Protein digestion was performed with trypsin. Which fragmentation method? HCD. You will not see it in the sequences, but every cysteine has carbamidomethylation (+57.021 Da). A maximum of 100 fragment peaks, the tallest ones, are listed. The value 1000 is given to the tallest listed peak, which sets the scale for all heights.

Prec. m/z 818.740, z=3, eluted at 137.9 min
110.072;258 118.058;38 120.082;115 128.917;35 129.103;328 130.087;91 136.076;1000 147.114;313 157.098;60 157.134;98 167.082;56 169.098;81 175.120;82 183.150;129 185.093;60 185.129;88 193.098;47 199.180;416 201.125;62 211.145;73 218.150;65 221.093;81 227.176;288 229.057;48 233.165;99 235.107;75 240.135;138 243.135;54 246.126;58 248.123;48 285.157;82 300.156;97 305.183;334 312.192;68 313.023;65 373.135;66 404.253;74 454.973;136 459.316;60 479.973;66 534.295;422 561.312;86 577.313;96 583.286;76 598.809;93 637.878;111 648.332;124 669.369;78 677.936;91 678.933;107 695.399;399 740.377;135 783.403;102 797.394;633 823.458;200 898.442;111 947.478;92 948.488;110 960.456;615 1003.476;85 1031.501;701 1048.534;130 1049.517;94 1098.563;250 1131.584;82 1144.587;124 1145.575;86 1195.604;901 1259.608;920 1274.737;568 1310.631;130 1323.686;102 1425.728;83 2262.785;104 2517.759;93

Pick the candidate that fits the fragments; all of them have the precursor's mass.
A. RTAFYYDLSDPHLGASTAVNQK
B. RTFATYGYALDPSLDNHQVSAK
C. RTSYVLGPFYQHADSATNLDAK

B, which is RTFATYGYALDPSLDNHQVSAK. Looking at matched b and y ions, we get 1 for A, 17 for B and 2 for C.

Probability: 99%
Assigned peaks:
m/z 110.072: imm H
m/z 120.082: imm F
m/z 129.103: y1-H2O
m/z 130.087: y1-NH3
m/z 136.076: imm Y
m/z 147.114: y1
m/z 157.098: int. PS-CO
m/z 157.134: int. AL-CO
m/z 167.082: int. PS-H2O
m/z 185.093: int. PS
m/z 185.129: int. AL
m/z 193.098: int. YG-CO
m/z 201.125: y2-NH3
m/z 218.150: y2
m/z 221.093: int. YG
m/z 235.107: int. YA
m/z 300.156: int. ALD
m/z 305.183: y3
m/z 404.253: y4
m/z 577.313: b5
m/z 669.369: y6
m/z 740.377: b6
m/z 783.403: y7
m/z 797.394: b7
m/z 898.442: y8
m/z 960.456: b8
m/z 1031.501: b9
m/z 1098.563: y10
m/z 1144.587: b10
m/z 1195.604: y11
m/z 1259.608: b11
m/z 1310.631: y12